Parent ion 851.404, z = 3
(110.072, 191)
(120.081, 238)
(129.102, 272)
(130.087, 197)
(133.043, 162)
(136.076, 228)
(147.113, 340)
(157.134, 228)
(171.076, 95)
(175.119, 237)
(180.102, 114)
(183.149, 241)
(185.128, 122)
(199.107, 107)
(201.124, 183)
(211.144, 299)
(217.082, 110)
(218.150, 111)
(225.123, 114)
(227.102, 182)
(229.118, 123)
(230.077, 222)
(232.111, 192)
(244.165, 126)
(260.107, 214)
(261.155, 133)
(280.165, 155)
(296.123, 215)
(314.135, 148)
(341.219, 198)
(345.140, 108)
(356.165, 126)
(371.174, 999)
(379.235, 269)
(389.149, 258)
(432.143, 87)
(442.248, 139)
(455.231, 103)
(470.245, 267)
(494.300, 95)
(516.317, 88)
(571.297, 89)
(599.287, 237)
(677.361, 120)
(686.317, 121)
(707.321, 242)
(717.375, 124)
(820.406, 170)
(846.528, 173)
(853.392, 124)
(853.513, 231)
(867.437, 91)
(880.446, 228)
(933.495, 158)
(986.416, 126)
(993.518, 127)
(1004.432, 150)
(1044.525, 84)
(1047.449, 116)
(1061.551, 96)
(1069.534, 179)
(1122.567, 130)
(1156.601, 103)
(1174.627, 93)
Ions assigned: {"147.113": "y(1)", "129.102": "y(1)-H2O", "707.321": "b(14)-NH3²⁺", "120.081": "imm. F", "880.446": "y(7)", "136.076": "imm. Y", "296.123": "int SPE-H2O", "130.087": "y(1)-NH3", "110.072": "imm. H", "201.124": "y(2)-NH3", "1004.432": "b(10)", "314.135": "int SPE", "1122.567": "y(9)", "993.518": "y(8)", "986.416": "b(10)-H2O", "717.375": "y(6)", "218.150": "y(2)"}
Plausible peptides:
  FMTHGNGATSPESLELYEQELAK - probable
Calculated monoisotopic mass: 2551.1901 Da
Share of listed intensity explained: 29%
Backbone bonds with an ion: 7 of 22
Residues the ladder does not order: F1-S10, P11-L14, E18-L21

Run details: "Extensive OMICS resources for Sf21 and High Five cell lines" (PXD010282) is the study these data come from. The study covers Spodoptera frugiperda and Trichoplusia ni. Sample conditions: strain: Sf21; material: cells; extract: tryptic peptides, high pH reversed-phase prefractionated; method: MaxQuant Andromeda peak list, HCD FTMS. Proteins were cut into peptides with trypsin. Fragment m/z values are singly charged equivalents where a charge could be assigned, and as recorded otherwise.